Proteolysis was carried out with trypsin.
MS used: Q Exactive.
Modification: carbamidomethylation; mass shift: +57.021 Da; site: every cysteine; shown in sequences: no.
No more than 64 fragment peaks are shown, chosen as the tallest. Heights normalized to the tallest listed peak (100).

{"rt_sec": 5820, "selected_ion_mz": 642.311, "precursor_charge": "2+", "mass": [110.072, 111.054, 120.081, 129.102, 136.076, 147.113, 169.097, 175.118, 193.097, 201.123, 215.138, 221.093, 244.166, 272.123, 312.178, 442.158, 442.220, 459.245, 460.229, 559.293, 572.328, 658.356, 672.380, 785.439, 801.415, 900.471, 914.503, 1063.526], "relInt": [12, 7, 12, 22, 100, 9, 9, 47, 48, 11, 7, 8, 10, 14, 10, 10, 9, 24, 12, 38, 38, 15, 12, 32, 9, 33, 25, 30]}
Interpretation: GYYDNVIFHR (fair, 70%) or GYYDNVLFHR (speculative, 25%)
Mass alone cannot separate the I and L versions.
Fragment annotation for the leading candidate: 175.12 = y1, 312.18 = y2, 459.25 = y3, 572.33 = y4, 785.44 = y6, 900.47 = y7, 1063.53 = y8, 221.09 = b2, 442.22 = y3-NH3, 193.10 = a2, 442.16 = internal-YYD, 110.07 = imm. H, 120.08 = imm. F, 136.08 = imm. Y